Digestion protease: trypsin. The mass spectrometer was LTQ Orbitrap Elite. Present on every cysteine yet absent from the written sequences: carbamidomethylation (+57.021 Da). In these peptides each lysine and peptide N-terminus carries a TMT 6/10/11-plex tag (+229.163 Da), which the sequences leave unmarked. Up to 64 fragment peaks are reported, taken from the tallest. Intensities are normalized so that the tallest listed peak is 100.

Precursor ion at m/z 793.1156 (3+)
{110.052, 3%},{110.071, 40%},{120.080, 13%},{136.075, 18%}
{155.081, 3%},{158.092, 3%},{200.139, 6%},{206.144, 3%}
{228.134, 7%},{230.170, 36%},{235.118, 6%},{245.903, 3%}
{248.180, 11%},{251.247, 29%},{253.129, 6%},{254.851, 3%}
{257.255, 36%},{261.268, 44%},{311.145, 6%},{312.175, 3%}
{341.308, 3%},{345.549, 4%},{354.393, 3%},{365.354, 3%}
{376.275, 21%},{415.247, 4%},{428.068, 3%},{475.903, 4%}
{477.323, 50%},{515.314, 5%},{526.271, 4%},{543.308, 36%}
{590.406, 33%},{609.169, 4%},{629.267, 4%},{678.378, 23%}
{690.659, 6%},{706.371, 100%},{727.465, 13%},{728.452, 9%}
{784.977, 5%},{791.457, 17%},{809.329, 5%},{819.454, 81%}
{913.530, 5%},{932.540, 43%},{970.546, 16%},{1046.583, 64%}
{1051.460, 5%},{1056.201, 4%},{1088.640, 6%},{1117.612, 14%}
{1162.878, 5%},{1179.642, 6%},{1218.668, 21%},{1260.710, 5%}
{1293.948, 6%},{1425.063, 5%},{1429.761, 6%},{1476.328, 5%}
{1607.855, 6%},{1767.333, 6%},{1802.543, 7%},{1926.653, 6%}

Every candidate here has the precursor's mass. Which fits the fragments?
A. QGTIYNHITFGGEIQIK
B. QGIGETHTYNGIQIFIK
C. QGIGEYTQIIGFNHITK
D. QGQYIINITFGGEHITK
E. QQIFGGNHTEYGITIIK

D.

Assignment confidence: 99%
Interpreted peaks: 110.071 [immonium H], 120.080 [immonium F], 136.075 [immonium Y], 200.139 [internal IN-CO], 228.134 [internal IN], 230.170 [tag ion], 376.275 [y1], 415.247 [b2], 477.323 [y2], 515.314 [a3], 543.308 [b3], 590.406 [y3], 678.378 [a4], 706.371 [b4], 727.465 [y4], 791.457 [a5], 819.454 [b5], 913.530 [y6], 932.540 [b6], 970.546 [y7], 1046.583 [b7], 1117.612 [y8], 1218.668 [y9], 1260.710 [b9]